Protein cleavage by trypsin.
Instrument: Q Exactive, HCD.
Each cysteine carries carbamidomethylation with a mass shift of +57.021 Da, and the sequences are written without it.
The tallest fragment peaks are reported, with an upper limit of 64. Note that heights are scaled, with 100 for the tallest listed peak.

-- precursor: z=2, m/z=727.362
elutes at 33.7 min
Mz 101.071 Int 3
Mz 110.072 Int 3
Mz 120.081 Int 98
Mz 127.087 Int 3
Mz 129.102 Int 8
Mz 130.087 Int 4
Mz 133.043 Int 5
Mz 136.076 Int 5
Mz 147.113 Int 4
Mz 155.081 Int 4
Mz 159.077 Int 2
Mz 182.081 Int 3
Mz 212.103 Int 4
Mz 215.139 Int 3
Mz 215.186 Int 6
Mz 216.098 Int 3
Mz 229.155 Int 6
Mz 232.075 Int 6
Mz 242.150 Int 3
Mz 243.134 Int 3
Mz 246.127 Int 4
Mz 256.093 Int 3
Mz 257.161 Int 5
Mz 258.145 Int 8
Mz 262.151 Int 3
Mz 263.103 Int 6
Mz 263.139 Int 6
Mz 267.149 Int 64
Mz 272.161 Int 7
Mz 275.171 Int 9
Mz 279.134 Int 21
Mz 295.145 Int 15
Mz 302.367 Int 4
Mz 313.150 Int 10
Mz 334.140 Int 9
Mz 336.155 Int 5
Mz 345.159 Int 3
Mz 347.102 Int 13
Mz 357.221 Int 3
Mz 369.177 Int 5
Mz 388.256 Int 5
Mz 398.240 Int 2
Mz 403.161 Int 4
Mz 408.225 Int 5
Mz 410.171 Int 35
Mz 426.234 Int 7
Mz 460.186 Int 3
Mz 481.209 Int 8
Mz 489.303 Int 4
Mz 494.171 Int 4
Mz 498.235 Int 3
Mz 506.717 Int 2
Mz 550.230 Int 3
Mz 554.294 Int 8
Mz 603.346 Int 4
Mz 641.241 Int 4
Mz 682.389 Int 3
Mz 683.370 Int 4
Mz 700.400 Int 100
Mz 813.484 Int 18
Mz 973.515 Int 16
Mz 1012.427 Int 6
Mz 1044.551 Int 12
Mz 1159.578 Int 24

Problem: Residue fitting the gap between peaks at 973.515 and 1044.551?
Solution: gap=71.036; residue=alanine (A); residue mass=71.037

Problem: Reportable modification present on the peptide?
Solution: Negative.

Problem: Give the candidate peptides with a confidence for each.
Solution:
- FFDACIPNTIQK: near certain

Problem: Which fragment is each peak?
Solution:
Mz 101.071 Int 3 [Imm-Q]
Mz 110.072 Int 3 [unassigned]
Mz 120.081 Int 98 [Imm-F]
Mz 127.087 Int 3 [unassigned]
Mz 129.102 Int 8 [y1-18]
Mz 130.087 Int 4 [y1-17]
Mz 133.043 Int 5 [Imm-C(cam)]
Mz 136.076 Int 5 [unassigned]
Mz 147.113 Int 4 [y1]
Mz 155.081 Int 4 [unassigned]
Mz 159.077 Int 2 [unassigned]
Mz 182.081 Int 3 [unassigned]
Mz 212.103 Int 4 [int(PN)]
Mz 215.139 Int 3 [int(TI)]
Mz 215.186 Int 6 [unassigned]
Mz 216.098 Int 3 [int(NT)]
Mz 229.155 Int 6 [unassigned]
Mz 232.075 Int 6 [int(AC)]
Mz 242.150 Int 3 [int(IQ)]
Mz 243.134 Int 3 [unassigned]
Mz 246.127 Int 4 [unassigned]
Mz 256.093 Int 3 [unassigned]
Mz 257.161 Int 5 [y2-18]
Mz 258.145 Int 8 [y2-17]
Mz 262.151 Int 3 [unassigned]
Mz 263.103 Int 6 [int(FD)]
Mz 263.139 Int 6 [unassigned]
Mz 267.149 Int 64 [a2]
Mz 272.161 Int 7 [unassigned]
Mz 275.171 Int 9 [y2]
Mz 279.134 Int 21 [unassigned]
Mz 295.145 Int 15 [b2]
Mz 302.367 Int 4 [unassigned]
Mz 313.150 Int 10 [int(PNT)]
Mz 334.140 Int 9 [int(FDA)]
Mz 336.155 Int 5 [unassigned]
Mz 345.159 Int 3 [int(ACI)]
Mz 347.102 Int 13 [int(DAC)]
Mz 357.221 Int 3 [unassigned]
Mz 369.177 Int 5 [unassigned]
Mz 388.256 Int 5 [y3]
Mz 398.240 Int 2 [y7-18^2]
Mz 403.161 Int 4 [unassigned]
Mz 408.225 Int 5 [unassigned]
Mz 410.171 Int 35 [b3]
Mz 426.234 Int 7 [int(IPNT)]
Mz 460.186 Int 3 [int(DACI)]
Mz 481.209 Int 8 [b4]
Mz 489.303 Int 4 [y4]
Mz 494.171 Int 4 [int(FDAC)]
Mz 498.235 Int 3 [unassigned]
Mz 506.717 Int 2 [unassigned]
Mz 550.230 Int 3 [unassigned]
Mz 554.294 Int 8 [int(PNTIQ)]
Mz 603.346 Int 4 [y5]
Mz 641.241 Int 4 [b5]
Mz 682.389 Int 3 [y6-18]
Mz 683.370 Int 4 [y6-17]
Mz 700.400 Int 100 [y6]
Mz 813.484 Int 18 [y7]
Mz 973.515 Int 16 [y8]
Mz 1012.427 Int 6 [unassigned]
Mz 1044.551 Int 12 [y9]
Mz 1159.578 Int 24 [y10]

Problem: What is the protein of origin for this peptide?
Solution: Lpg2912 family Dot/Icm T4SS effector (JBJ86_03715, A0AAN5PHT4), residues 401 to 412; the same sequence is also encoded elsewhere (other genes: 2).

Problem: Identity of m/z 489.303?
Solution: What appears at m/z 489.303 is y4, namely the last 4 residues (TIQK), charge 1+.

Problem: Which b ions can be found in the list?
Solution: b2, b3, b4 and b5.

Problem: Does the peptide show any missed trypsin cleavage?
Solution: The peptide contains none.